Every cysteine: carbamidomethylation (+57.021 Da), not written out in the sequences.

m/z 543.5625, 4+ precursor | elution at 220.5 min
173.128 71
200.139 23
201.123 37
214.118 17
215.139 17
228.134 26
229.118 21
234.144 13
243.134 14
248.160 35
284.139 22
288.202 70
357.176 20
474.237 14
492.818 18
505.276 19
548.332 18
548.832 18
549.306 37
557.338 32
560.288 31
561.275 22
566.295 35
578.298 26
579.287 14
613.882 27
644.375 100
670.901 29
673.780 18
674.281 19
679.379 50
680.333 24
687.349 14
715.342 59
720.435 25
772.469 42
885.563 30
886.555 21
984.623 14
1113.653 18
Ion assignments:
y2: 248.160
y5: 644.375
y6: 772.469
y7: 885.563
y8: 984.623
y8(2+): 492.818
y9: 1113.653
y9(2+): 557.338
y10(2+): 613.882
y11(2+): 670.901
y12(2+): 720.435
y9-H2O(2+): 548.332
y9-NH3(2+): 548.832
b6-NH3: 715.342
internal NL-CO: 200.139
internal EV-CO: 201.123
internal VN: 214.118
internal IT: 215.139
internal NL: 228.134
internal EV: 229.118
internal LE: 243.134
internal PW: 284.139
internal NLE: 357.176
Rank 1: [+43.0058]-KVDMSKVNLEVIKPWITK - 98%
Mods: carbamylation on the N-terminus
Theoretical neutral mass: 2170.2184 Da
Intensity explained: 57%
From protein: Serine/arginine repetitive matrix protein 1 (SRRM1, Q8IYB3)
Taxon: Homo sapiens
Measured neutral mass: 2170.221 Da

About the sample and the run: Source species: Homo sapiens. Sample conditions: strain: LoVo. Proteins were digested with trypsin. Tandem mass spectra were obtained by HCD.